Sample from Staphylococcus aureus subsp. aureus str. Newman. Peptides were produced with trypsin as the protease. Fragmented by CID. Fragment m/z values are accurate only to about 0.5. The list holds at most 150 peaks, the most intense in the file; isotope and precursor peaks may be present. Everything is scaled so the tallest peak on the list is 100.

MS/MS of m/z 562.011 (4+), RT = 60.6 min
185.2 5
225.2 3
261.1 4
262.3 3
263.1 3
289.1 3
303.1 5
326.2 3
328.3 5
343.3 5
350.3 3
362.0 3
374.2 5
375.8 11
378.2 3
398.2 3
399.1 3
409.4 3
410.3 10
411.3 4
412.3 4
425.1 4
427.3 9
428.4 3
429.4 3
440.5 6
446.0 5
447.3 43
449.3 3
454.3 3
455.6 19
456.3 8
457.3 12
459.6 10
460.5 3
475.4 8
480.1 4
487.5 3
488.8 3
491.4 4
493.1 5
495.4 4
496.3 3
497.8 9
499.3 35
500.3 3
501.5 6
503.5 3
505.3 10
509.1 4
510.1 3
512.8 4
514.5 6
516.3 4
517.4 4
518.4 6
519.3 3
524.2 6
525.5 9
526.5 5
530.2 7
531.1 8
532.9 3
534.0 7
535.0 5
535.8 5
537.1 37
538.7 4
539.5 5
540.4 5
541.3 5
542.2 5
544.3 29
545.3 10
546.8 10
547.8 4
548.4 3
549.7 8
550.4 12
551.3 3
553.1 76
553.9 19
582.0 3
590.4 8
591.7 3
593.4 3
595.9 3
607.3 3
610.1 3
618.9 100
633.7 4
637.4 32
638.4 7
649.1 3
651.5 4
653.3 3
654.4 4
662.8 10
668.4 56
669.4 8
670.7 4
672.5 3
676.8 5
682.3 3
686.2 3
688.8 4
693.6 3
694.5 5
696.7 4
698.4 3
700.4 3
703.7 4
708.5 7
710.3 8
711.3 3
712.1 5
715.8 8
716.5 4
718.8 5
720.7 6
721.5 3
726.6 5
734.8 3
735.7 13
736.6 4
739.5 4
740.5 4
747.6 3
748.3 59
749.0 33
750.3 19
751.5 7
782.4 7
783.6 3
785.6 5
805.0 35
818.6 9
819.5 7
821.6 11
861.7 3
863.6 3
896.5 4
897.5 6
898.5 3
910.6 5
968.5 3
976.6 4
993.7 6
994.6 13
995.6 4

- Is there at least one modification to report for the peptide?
  Yes. To be listed: carbamidomethylation on C8.

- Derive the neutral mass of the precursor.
  2244.015 Da = 4 × (m/z − 1.00728).

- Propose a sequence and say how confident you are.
  HGMTPIIC(+57.02)VGETDEERESGK (99%)

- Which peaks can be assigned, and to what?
  590.4: y10++, 618.9: y11++, 668.4: y12++, 748.3: y13++, 499.3: y13+++, 805.0: y14++, 537.1: y14+++, 326.2: b3, 427.3: b4, 524.2: b5, 637.4: b6, 750.3: b7, 375.8: b7++, 455.6: b8++, 505.3: b9++, 428.4: b4 iso1, 638.4: b6 iso1, 751.5: b7 iso1